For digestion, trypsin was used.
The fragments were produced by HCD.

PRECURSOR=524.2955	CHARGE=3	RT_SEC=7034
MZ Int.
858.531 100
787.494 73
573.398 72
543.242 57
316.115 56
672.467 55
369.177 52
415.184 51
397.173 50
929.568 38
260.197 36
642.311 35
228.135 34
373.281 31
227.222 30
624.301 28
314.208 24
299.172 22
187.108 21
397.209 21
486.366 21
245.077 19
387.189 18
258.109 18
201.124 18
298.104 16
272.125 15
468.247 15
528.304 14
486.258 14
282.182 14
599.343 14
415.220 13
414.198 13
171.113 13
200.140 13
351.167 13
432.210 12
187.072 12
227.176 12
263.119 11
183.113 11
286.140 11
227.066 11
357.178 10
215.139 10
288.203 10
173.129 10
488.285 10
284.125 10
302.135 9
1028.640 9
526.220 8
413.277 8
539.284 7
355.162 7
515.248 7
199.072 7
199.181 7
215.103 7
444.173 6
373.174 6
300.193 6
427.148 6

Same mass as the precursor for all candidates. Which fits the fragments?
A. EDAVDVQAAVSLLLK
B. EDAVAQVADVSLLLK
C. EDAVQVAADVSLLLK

It's C: EDAVQVAADVSLLLK.

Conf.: 0.99
Ions assigned:
mz,ion
858.531,y8
787.494,y7
573.398,y5
543.242,b5
316.115,b3
672.467,y6
415.184,b4
397.173,b4-H2O
929.568,y9
260.197,y2
642.311,b6
228.135,internal VQ
373.281,y3
624.301,b6-H2O
314.208,internal SLL
299.172,internal AVQ
187.108,internal VS
486.366,y4
245.077,b2
387.189,a4
258.109,internal AAD
201.124,internal SL
298.104,b3-H2O
282.182,internal VSL-H2O
415.220,internal DVSL
414.198,internal DAVQ
171.113,internal AV
200.140,internal VQ-CO
187.072,internal DA
227.176,internal LL
183.113,internal SL-H2O
286.140,internal DAV
227.066,b2-H2O
357.178,internal VAAD
173.129,internal SL-CO
284.125,internal DVS-H2O
302.135,internal DVS
1028.640,y10
526.220,b5-NH3
413.277,internal VSLL
515.248,a5
199.181,internal LL-CO
215.103,internal DV
373.174,internal ADVS
300.193,internal VSL